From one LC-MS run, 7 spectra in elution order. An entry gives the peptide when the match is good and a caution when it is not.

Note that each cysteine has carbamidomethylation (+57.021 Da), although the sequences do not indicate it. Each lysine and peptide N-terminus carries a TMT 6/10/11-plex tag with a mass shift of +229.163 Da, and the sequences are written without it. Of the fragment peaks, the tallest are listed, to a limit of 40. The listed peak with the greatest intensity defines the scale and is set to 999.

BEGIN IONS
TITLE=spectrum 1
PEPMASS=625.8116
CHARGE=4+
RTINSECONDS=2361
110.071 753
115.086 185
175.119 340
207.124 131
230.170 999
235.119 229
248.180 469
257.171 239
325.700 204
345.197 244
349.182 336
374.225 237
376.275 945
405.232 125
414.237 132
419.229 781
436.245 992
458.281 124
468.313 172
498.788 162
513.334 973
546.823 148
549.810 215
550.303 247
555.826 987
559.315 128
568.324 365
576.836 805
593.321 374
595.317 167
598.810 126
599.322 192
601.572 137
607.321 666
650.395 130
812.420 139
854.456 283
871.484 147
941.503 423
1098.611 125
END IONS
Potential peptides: {"VRPSSDLNN[Deamidated]S[Phospho]TGQSPHHK": "likely, 65%", "VRPSSDLNNSTGQS[Phospho]PHHK via the M+1 peak": "long shot, 15%"}
Interpreted peaks for the first candidate:
- imm(H), 110.07
- int(PH-CO), 207.12
- whole tag, 230.17
- int(PH), 235.12
- y2++, 257.17
- y3++, 325.70
- y4++, 374.23
- y1, 376.28
- b6++, 436.25
- b2-NH3, 468.31
- y2, 513.33
- b8++, 549.81
- y9-H3PO4++, 595.32
- b9-NH3++, 598.81
- b9++, 607.32
- y3, 650.40
- b6-NH3, 854.46
- b6, 871.48
- b8, 1098.61

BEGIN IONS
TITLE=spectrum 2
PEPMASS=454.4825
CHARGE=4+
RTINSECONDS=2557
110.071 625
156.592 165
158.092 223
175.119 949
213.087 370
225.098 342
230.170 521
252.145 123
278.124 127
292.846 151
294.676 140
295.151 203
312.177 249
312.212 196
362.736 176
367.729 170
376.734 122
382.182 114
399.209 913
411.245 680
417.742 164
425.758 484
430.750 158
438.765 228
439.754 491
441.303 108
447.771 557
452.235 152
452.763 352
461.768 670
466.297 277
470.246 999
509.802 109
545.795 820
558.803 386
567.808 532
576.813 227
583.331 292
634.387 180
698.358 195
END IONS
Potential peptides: {"PRPATS[Phospho]TPDLASHR": "likely, 70%", "PRPAT[Phospho]STPDLASHR": "long shot, 20%", "PRPATST[Phospho]PDLASHR": "long shot, 5%"}
Interpreted peaks for the first candidate:
- imm(H), 110.07
- y2++, 156.59
- y1-NH3, 158.09
- y1, 175.12
- int(PD), 213.09
- int(SH), 225.10
- whole tag, 230.17
- y2-NH3, 295.15
- y2, 312.18
- b5-H2O++, 367.73
- b5++, 376.73
- y3-NH3, 382.18
- y3, 399.21
- b6-H3PO4++, 411.25
- y4-H2O, 452.24
- b7-H3PO4++, 461.77
- b2-NH3, 466.30
- y4, 470.25
- b9-H3PO4++, 567.81
- y5, 583.33
- b4-NH3, 634.39
- y6, 698.36

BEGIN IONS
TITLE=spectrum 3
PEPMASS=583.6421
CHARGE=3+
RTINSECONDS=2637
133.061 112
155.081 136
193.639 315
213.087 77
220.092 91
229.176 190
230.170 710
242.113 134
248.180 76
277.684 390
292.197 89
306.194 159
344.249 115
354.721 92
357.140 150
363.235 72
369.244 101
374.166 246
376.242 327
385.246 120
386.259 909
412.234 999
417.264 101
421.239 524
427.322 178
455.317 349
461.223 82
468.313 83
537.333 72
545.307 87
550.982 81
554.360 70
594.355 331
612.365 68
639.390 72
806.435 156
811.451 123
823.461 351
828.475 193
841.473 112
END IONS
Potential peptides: {"RVS[Phospho]GPDPKPGSN": "long shot, 30%"}
Interpreted peaks:
- y1, 133.06
- int(GP), 155.08
- b1++, 193.64
- int(PD), 213.09
- y2, 220.09
- whole tag, 230.17
- int(PGS), 242.11
- b3-H3PO4++, 277.68
- b4-H3PO4++, 306.19
- b5-H3PO4++, 354.72
- y4-NH3, 357.14
- y4, 374.17
- b6-H3PO4++, 412.23
- int(PK-CO), 427.32
- int(PK), 455.32
- b6++, 461.22
- b2-NH3, 468.31
- p-H3PO4+++, 550.98
- b3-H3PO4, 554.36
- b8-H3PO4++, 639.39
- y6-NH3, 811.45
- b6-H3PO4, 823.46
- y6, 828.48

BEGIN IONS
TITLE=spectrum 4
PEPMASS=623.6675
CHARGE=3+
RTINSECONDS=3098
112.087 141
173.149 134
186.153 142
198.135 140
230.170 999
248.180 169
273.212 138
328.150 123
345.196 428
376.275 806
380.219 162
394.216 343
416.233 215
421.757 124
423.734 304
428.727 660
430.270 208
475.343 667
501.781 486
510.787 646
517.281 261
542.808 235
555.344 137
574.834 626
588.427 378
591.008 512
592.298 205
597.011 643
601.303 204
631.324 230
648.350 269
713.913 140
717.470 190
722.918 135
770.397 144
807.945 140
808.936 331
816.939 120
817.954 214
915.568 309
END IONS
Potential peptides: {"DATNRS[Phospho]PTQIVK via the M+1 peak": "likely, 75%", "DATNRSPT[Phospho]Q[Deamidated]IVK": "long shot, 20%"}
Interpreted peaks for the first candidate:
- imm(R-NH3), 112.09
- whole tag, 230.17
- b1, 345.20
- y1, 376.28
- b5++, 394.22
- b2, 416.23
- b6-H3PO4++, 428.73
- y2, 475.34
- b3, 517.28
- y3, 588.43
- b4, 631.32
- b10-H3PO4++, 648.35
- b5-NH3, 770.40

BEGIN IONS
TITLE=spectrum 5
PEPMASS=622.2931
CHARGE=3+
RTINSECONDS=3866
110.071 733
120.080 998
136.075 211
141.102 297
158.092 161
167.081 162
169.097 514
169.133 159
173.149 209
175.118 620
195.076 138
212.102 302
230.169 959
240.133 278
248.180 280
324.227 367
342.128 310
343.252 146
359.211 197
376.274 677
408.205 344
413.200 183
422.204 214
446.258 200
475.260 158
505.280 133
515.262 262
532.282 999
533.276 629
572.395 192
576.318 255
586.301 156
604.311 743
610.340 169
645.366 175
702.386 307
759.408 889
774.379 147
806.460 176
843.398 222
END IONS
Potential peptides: {"Q[Deamidated]S[Phospho]SATSSFGGLGGGSVR": "very likely, 90%"}
Calculated mass: 1863.8567 Da; Bond coverage: 7 of 16
Interpreted peaks:
- imm(F), 120.08
- y1-NH3, 158.09
- y1, 175.12
- whole tag, 230.17
- b1, 359.21
- y5, 475.26
- b3-H3PO4, 515.26
- y6, 532.28
- b4-H3PO4, 586.30
- y7, 645.37
- y8, 702.39
- y9, 759.41
- b6-H3PO4, 774.38

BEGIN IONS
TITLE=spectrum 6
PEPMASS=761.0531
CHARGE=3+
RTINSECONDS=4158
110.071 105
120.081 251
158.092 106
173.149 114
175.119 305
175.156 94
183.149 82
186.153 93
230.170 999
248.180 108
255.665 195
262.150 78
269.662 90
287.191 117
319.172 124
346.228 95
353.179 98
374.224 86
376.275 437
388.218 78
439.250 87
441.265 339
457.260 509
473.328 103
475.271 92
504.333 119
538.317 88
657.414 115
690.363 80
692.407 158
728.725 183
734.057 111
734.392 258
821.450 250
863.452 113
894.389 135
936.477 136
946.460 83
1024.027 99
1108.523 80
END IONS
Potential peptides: {"GST[Phospho]PYKGDDEGIFISR via the M+1 peak": "likely, 65%", "GSTPY[Phospho]KGDDEGIFISR via the M+1 peak": "long shot, 30%"}
Interpreted peaks for the first candidate:
- imm(F), 120.08
- y1-NH3, 158.09
- y1, 175.12
- whole tag, 230.17
- y2, 262.15
- b1, 287.19
- a2, 346.23
- b2, 374.22
- b3-H3PO4, 457.26
- y6, 692.41
- y7, 821.45
- y13++, 863.45
- y8, 936.48
- y10, 1108.52

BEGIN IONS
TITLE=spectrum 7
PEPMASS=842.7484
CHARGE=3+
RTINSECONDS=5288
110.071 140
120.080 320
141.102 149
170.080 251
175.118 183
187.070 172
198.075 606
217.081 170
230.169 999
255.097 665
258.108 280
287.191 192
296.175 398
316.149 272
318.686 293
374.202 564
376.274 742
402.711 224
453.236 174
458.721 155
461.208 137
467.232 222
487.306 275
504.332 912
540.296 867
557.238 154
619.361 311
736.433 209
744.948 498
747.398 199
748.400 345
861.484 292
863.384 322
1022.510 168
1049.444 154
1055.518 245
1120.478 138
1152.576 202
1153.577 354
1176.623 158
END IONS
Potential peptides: {"GPSS[Phospho]PQGEAMVTDVLEDQK": "likely, 80%", "GPS[Phospho]SPQGEAMVTDVLEDQK": "long shot, 15%"}
Interpreted peaks for the first candidate:
- whole tag, 230.17
- int(GEA), 258.11
- b1, 287.19
- int(VTD), 316.15
- y1, 376.27
- y2-NH3, 487.31
- y2, 504.33
- b4-H3PO4, 540.30
- y3, 619.36
- y4, 748.40
- y5, 861.48
- b6, 863.38
- b9-H3PO4, 1022.51
- b8, 1049.44
- b9, 1120.48
- y8, 1176.62

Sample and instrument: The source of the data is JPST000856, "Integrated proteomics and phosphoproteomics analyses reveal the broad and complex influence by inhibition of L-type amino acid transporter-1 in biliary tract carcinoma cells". The biological source of the sample is Homo sapiens. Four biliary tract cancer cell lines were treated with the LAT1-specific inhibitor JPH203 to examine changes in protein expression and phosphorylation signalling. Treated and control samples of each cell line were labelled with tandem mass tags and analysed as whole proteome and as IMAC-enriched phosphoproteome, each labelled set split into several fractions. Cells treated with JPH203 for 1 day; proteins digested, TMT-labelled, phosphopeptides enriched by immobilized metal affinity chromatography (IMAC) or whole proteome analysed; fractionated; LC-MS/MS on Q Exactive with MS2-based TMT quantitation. Sample conditions: strain: HuCCT1; material: biliary tract cancer cells; extract: IMAC phosphopeptide enrichment. Proteolysis was carried out with trypsin. Acquired on Q Exactive.